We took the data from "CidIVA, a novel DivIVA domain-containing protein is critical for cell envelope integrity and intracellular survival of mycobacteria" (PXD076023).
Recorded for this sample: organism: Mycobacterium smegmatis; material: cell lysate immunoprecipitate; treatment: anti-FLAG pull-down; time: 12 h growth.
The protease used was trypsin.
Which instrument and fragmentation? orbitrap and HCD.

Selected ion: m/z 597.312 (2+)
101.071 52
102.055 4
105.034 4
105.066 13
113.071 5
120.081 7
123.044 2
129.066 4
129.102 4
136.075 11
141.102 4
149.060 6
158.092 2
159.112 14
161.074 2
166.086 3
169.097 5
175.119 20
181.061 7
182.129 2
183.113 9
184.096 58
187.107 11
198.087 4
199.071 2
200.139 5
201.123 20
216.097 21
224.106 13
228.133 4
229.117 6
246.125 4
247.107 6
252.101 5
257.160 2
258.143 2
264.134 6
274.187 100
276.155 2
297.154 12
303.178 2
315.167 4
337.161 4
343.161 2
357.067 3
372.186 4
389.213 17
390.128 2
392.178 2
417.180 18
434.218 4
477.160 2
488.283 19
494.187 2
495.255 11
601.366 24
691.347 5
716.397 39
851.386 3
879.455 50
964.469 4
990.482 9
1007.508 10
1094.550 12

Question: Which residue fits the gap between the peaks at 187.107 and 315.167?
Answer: Observed 128.060, residue mass 128.059, matched to glutamine (Q).

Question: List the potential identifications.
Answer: VSQYDIVDVR
Confidence in the match: almost certain, 99%
Close rivals: none in contention

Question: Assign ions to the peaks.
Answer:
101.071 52 imm(Q)
102.055 4 none
105.034 4 none
105.066 13 none
113.071 5 none
120.081 7 none
123.044 2 none
129.066 4 none
129.102 4 none
136.075 11 imm(Y)
141.102 4 none
149.060 6 none
158.092 2 y1-17
159.112 14 a2
161.074 2 none
166.086 3 none
169.097 5 b2-18
175.119 20 y1
181.061 7 none
182.129 2 none
183.113 9 none
184.096 58 none
187.107 11 b2
198.087 4 int(SQ-18)
199.071 2 none
200.139 5 none
201.123 20 int(DI-28)
216.097 21 int(SQ)
224.106 13 none
228.133 4 none
229.117 6 int(DI)
246.125 4 none
247.107 6 none
252.101 5 none
257.160 2 y2-17
258.143 2 none
264.134 6 none
274.187 100 y2
276.155 2 none
297.154 12 b3-18
303.178 2 none
315.167 4 b3
337.161 4 none
343.161 2 none
357.067 3 none
372.186 4 y3-17
389.213 17 y3
390.128 2 none
392.178 2 none
417.180 18 none
434.218 4 none
477.160 2 none
488.283 19 y4
494.187 2 int(SQYD)
495.255 11 y8-18^2
601.366 24 y5
691.347 5 none
716.397 39 y6
851.386 3 none
879.455 50 y7
964.469 4 none
990.482 9 y8-17
1007.508 10 y8
1094.550 12 y9